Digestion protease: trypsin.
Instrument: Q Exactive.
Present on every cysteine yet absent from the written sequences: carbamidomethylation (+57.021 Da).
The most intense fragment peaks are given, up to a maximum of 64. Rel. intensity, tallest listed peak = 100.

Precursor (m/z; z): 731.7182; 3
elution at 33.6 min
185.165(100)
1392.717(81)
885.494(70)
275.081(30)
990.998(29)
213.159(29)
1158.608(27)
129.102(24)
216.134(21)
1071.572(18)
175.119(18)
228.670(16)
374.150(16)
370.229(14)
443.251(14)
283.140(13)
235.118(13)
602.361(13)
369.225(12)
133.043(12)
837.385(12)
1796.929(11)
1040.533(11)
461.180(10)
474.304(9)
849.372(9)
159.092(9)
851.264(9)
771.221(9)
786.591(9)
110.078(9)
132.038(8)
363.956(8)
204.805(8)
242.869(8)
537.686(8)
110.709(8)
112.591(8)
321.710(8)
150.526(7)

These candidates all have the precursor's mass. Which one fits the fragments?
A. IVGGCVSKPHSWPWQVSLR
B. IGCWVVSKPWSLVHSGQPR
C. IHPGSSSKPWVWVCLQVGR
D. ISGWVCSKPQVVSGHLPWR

IVGGCVSKPHSWPWQVSLR, option A. Matched b and y fragment ions: 11 for A, 2 for B, 2 for C and 2 for D.

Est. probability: 99%
Assignments:
175.119 → y1
474.304 → y4
602.361 → y5
885.494 → y7
443.251 → y7^2
1071.572 → y8
1158.608 → y9
1392.717 → y11
990.998 → y17^2
1040.533 → y18^2
213.159 → b2
185.165 → a2
216.134 → int(SK)
235.118 → int(PH)
275.081 → int(GGC)
374.150 → int(VGGC)
133.043 → immonium C(cam)
159.092 → immonium W